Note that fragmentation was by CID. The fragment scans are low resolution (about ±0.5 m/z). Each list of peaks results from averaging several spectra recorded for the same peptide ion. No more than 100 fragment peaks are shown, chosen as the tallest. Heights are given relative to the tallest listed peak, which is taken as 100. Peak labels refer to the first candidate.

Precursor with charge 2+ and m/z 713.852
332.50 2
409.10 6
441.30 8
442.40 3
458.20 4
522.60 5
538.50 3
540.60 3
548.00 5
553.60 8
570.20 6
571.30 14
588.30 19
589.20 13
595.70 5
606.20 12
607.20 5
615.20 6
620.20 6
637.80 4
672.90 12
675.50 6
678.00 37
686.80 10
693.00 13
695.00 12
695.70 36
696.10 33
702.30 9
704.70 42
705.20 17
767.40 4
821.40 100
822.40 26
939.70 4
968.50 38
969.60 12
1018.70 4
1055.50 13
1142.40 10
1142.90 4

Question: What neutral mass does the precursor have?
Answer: First m/z − 1.00728, then × 2: 1425.689 Da.

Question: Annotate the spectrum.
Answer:
409.10 → y3 +FSR
821.40 → y7
968.50 → y8 +F
1055.50 → y9 +S
1142.40 → y10 +S
606.20 → b6
441.30 → b5-H2O
588.30 → b6-H2O
704.70 → p-H2O 2+
442.40 → b5-H2O 13C
607.20 → b6 13C
822.40 → y7 13C
969.60 → y8 13C

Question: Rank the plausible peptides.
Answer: GLNSSFPSDLFSR, very strong, 99%

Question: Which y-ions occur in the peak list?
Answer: y3, y7, y8, y9 and y10.